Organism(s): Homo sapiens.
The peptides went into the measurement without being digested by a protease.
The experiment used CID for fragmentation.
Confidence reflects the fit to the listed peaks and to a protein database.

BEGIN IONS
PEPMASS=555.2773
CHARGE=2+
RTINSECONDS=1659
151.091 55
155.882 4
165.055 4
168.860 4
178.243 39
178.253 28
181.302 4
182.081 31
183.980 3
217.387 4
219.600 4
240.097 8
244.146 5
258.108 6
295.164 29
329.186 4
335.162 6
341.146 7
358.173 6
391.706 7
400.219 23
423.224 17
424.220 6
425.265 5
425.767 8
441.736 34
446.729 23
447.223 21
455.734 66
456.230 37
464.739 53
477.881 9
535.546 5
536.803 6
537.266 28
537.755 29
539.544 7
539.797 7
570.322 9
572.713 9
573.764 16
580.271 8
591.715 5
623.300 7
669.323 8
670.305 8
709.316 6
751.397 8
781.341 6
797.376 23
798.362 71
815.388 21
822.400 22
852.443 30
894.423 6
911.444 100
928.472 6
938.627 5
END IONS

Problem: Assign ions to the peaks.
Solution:
182.081,y1 +Y
295.164,y2 +L
423.224,y3 +Q
623.300,y5 +EA
751.397,y6 +K
852.443,y7 +T
258.108,b2 +QE
815.388,b7
928.472,b8 +L
464.739,b8++
240.097,b2-H2O
341.146,b3-H2O
669.323,b6-H2O
670.305,b6-NH3
335.162,b6-H2O++
797.376,b7-H2O
798.362,b7-NH3
911.444,b8-NH3
455.734,b8-H2O++
456.230,b8-NH3++

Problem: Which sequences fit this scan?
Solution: QETKEAQLY 0.99

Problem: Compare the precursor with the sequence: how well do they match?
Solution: 0.0 ppm, based on a calculated m/z of 555.2773.